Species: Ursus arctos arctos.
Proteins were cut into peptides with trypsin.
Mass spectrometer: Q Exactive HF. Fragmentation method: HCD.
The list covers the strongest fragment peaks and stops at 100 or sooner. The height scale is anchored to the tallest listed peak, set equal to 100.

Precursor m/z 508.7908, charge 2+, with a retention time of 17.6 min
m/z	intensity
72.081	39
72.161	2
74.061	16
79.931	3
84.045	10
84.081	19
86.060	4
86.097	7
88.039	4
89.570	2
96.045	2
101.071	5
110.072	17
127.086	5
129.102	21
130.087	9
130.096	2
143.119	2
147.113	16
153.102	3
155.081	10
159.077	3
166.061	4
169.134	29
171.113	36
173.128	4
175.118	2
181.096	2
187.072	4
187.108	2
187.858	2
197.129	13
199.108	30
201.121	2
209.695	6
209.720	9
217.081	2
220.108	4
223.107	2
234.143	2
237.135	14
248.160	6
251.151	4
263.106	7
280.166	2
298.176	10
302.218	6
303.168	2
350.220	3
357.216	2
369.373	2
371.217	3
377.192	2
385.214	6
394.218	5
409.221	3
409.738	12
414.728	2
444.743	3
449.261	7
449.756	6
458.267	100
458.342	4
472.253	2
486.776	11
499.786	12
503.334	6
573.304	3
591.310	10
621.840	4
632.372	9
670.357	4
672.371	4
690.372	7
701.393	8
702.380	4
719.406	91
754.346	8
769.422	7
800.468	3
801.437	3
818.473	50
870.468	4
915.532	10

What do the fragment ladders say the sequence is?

Precursor: m/z 508.7908; charge: 2+; neutral mass: 1015.567 Da.

From the C-terminus, the y series, with water plus one proton (19.018) as its origin:
y1 147.113: +128.095 = K
y2 248.160: +101.047 = T
y4 503.334: +255.174 = tentatively R + V, order unknown
y5 632.372: +129.038 = E
y6 719.406: +87.034 = S
y7 818.473: +99.067 = V
y8 915.532: +97.059 = P
What is left from the last y ion to MH+: 101.04 = T

The b ladder begins at 1.007 (a proton) and is read from the N-terminus:
b2 199.108: +198.101 = tentatively P + T, order unknown
b3 298.176: +99.068 = V
b? 670.357: +372.181 = a gap, not read here
b? 769.422: +99.065 = V
b? 870.468: +101.046 = T
Mass difference, last b ion to MH+ minus H2O: 128.10 = K

Across the two ladders, b 670.357 to the complement of y 503.334: 156.11 = R

Matched to TPVSERVTK, 1015.566 Da calc.

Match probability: 0.99
Annotation:
y1	147.11
y2	248.16
y4	503.33
y5	632.37
y6	719.41
y7	818.47
y7++	409.74
y8	915.53
y8++	458.27
b2	199.11
b3	298.18
b6	670.36
b7	769.42
b8	870.47
y1-H2O	129.10
y1-NH3	130.09
y6-H2O	701.39
y6-NH3	702.38
y7-H2O	800.47
y8-H2O++	449.26
y8-NH3++	449.76
b2-H2O	181.10
b3-H2O	280.17
a1	74.06
a2	171.11
precursor-H2O++	499.79
int. PV-CO	169.13
int. VT-CO	173.13
int. VS	187.11
int. PV	197.13
int. VT	201.12
int. SE	217.08
int. VSER	472.25
immonium V	72.08
immonium E-H2O	84.05
immonium K-NH3	84.08